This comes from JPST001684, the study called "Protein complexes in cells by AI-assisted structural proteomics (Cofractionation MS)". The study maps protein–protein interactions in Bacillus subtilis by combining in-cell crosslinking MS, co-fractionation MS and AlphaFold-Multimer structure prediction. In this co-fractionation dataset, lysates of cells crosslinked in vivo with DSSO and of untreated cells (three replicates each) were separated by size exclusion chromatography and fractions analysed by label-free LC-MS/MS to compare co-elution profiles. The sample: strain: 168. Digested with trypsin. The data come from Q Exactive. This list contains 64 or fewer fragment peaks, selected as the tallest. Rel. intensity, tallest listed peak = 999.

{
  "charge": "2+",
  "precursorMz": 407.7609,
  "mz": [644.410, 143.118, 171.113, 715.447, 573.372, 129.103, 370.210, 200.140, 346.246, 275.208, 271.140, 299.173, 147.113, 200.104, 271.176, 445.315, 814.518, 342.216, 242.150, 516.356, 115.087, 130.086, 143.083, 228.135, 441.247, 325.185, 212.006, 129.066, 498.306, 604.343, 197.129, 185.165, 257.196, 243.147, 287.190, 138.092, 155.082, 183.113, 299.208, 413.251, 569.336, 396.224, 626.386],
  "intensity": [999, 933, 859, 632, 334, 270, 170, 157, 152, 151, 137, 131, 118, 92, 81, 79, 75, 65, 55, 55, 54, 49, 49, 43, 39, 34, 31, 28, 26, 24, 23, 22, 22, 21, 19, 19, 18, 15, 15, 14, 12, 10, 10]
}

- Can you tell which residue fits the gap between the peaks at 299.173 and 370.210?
  It works out to 71.037, which fits alanine (A) (residue mass 71.037).

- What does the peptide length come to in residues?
  Length: 9 residues.

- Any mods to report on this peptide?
  No reportable modification.

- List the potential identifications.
  * VAAGAVAKK (confidence 0.99)

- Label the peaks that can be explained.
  [(644.410, "y7"), (143.118, "a2"), (171.113, "b2"), (715.447, "y8"), (573.372, "y6"), (129.103, "y1-H2O"), (370.210, "b5"), (200.140, "internal AK"), (346.246, "y3"), (275.208, "y2"), (271.140, "internal AAGA"), (299.173, "b4"), (147.113, "y1"), (200.104, "internal AAG"), (271.176, "a4"), (445.315, "y4"), (814.518, "parent"), (342.216, "a5"), (242.150, "b3"), (516.356, "y5"), (115.087, "internal AA-CO"), (130.086, "y1-NH3"), (143.083, "internal AA"), (228.135, "internal GAV"), (129.066, "internal AG"), (257.196, "y2-H2O"), (287.190, "y6 2+"), (299.208, "internal VAK")]

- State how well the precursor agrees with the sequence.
  Error 0.0 ppm vs. calculated m/z 407.7609.

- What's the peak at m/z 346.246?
  m/z 346.246 corresponds to y3, i.e. the last 3 residues (AKK), charge 1+.

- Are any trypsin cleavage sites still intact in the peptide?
  1, namely after K8.